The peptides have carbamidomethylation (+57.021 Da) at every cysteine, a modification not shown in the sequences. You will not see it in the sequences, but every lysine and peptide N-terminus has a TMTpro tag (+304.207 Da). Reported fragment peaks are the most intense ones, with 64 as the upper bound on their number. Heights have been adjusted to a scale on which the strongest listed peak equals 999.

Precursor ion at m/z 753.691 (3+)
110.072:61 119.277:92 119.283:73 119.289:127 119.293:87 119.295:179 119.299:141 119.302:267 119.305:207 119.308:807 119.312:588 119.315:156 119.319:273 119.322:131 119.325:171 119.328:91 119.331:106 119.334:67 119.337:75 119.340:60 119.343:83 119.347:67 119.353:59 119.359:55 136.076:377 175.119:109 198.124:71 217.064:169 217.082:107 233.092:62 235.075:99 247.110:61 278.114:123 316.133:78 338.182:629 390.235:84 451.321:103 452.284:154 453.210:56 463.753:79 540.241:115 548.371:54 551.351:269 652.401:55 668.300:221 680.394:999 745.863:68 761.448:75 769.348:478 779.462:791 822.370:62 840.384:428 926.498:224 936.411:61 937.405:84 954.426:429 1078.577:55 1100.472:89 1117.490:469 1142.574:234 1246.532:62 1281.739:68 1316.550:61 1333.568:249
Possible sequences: {"FVEVM(+15.99)SEYNATQSDYR": 0.99}
Modified residues: oxidation on M5
Theoretical neutral mass: 2258.0486 Da
From protein: Syntaxin-1A (Stx1a, O35526)
Protein positions: 127-142
Taxon: Mus musculus
Neutral mass: 2258.051 Da
Residues whose order the peaks leave open: none
Interpreted peaks:
110.072 61 ?
119.277 92 ?
119.283 73 ?
119.289 127 ?
119.293 87 ?
119.295 179 ?
119.299 141 ?
119.302 267 ?
119.305 207 ?
119.308 807 ?
119.312 588 ?
119.315 156 ?
119.319 273 ?
119.322 131 ?
119.325 171 ?
119.328 91 ?
119.331 106 ?
119.334 67 ?
119.337 75 ?
119.340 60 ?
119.343 83 ?
119.347 67 ?
119.353 59 ?
119.359 55 ?
136.076 377 Imm-Y
175.119 109 y1
198.124 71 ?
217.064 169 internal M(+15.99)S-H2O
217.082 107 internal SE
233.092 62 ?
235.075 99 internal M(+15.99)S
247.110 61 internal VM(+15.99)
278.114 123 internal YN
316.133 78 ?
338.182 629 y2
390.235 84 ?
451.321 103 ?
452.284 154 b1
453.210 56 y3
463.753 79 ?
540.241 115 y4
548.371 54 ?
551.351 269 b2
652.401 55 a3
668.300 221 y5
680.394 999 b3
745.863 68 ?
761.448 75 b4-H2O
769.348 478 y6
779.462 791 b4
822.370 62 y7-H2O
840.384 428 y7
926.498 224 b5
936.411 61 y8-H2O
937.405 84 y8-NH3
954.426 429 y8
1078.577 55 b7-CH4SO
1100.472 89 y9-NH3
1117.490 469 y9
1142.574 234 b7
1246.532 62 y10
1281.739 68 ?
1316.550 61 y11-NH3
1333.568 249 y11

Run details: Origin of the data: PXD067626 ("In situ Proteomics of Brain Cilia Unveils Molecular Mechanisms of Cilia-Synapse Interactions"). The sample is from Mus musculus. Conditions of this sample: extract: streptavidin-enriched biotinylated proteins. The protein sample was treated with trypsin for digestion. Which fragmentation method? HCD.